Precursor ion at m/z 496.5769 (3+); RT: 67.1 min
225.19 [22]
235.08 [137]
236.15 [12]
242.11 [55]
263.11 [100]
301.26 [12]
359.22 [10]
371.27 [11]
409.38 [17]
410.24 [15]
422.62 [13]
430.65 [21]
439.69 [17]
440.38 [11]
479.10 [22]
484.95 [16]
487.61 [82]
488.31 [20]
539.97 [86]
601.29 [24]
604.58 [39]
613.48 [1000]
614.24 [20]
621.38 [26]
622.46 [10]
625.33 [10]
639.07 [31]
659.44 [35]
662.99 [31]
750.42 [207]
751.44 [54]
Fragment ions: [(613.48, "y11++"), (235.08, "a2"), (263.11, "b2"), (539.97, "y10++"), (487.61, "y9-H2O++ or y9-NH3++"), (601.29, "y6"), (479.10, "b4-H2O")]
Proposed sequence: YVFSFKDPNAN(deam)GK
Reliability: 65%
Close rivals: YVFSFKDPN(deam)ANGK 20%; something else 15%
The peaks do not settle the modification site.
Precursor neutral mass: 1486.709 Da

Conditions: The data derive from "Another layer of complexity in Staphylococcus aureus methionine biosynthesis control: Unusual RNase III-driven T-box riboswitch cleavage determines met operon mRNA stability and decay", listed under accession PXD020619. The analysed material came from Staphylococcus aureus subsp. aureus str. Newman. Sample conditions: strain: Newman; material: cells; medium: chemically defined medium without methionine; treatment: methionine addition after methionine deprivation; dose: 10 mM methionine; time: 240 min after methionine addition; method: Orbitrap Elite, label-free. The enzyme used for digestion was trypsin. Fragmentation by CID. Fragment tolerance: 0.5 m/z.